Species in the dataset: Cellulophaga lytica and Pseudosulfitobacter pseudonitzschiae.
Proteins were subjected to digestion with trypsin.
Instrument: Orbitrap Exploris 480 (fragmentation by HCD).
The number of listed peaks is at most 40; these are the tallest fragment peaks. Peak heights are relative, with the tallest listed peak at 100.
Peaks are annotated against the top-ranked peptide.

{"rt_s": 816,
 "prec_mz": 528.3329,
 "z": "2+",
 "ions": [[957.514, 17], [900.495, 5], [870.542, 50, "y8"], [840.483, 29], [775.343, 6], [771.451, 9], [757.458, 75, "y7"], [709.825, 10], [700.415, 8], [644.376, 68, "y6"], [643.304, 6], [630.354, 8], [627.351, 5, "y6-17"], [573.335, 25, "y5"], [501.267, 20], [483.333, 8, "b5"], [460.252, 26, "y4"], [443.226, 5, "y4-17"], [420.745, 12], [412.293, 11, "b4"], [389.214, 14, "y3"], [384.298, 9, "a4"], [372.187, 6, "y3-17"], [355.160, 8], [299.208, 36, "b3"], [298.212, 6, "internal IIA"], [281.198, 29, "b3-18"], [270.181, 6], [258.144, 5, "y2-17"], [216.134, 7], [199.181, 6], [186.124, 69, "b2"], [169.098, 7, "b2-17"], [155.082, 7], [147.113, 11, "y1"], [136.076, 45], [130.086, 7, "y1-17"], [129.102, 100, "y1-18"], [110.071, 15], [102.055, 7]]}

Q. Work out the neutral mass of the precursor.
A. 1054.651 Da, i.e. (m/z − 1.00728) × 2.

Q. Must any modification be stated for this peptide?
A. Negative.

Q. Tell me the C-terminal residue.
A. The residue is lysine (K).

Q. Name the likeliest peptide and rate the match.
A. GKIIAIANQK
Confidence: secure